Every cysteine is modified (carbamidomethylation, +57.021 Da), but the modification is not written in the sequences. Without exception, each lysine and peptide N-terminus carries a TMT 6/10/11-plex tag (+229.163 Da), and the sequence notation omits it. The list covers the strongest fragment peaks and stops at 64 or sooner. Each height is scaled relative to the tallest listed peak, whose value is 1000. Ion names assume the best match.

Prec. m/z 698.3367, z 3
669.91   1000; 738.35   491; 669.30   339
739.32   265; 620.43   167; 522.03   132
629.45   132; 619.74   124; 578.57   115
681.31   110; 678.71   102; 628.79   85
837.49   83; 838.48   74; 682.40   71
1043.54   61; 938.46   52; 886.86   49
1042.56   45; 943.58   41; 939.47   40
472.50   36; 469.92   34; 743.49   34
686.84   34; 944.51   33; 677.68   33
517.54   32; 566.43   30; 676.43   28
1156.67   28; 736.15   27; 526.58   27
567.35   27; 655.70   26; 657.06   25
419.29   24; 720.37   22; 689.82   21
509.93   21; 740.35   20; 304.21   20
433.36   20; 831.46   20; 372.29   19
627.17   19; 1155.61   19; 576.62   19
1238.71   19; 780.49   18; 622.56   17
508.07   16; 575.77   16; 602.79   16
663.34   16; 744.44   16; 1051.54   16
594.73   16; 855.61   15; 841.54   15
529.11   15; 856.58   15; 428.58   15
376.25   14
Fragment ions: 304.21 y2 +ER | 566.43 y4 +FD | 681.31 y5 +D | 738.35 y6 +G | 837.49 y7 +V | 938.46 y8 +T | 469.92 y8(2+) | 1051.54 y9 +L | 526.58 y9(2+) | 943.58 b5 | 1042.56 b6 +V | 522.03 b6(2+) | 1155.61 b7 +L | 578.57 b7(2+) | 628.79 b8(2+) +T | 678.71 b9(2+) +V | 720.37 y6-H2O | 619.74 b8-H2O(2+) | 669.30 b9-H2O(2+) | 739.32 y6 isotope
Sequence: EYEEYVLTVGDFDER, 0.99
Modified residues: only the fixed ones
Mass error: +2.1 ppm
Matched intensity: 48%
Bond coverage: 8 of 14
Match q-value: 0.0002
Protein: Retinoblastoma-like protein 1 (RBL1, P28749)
Position in protein: 305-319
Organism: Homo sapiens
Observed mass: 2091.988 Da

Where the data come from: Derived from Homo sapiens. Sample details: run type: fraction series; strain: Jurkat; material: cells; health: T-cell acute lymphoblastic leukemia cell line; time: 4 hours; tmt channels: vehicle (DMSO) x3, ALV1 1 µM, ALV2 1 µM; fraction: 16. Proteolytic enzyme: trypsin. These are CID spectra acquired on Orbitrap Fusion Lumos. Fragment tolerance: 0.5 m/z.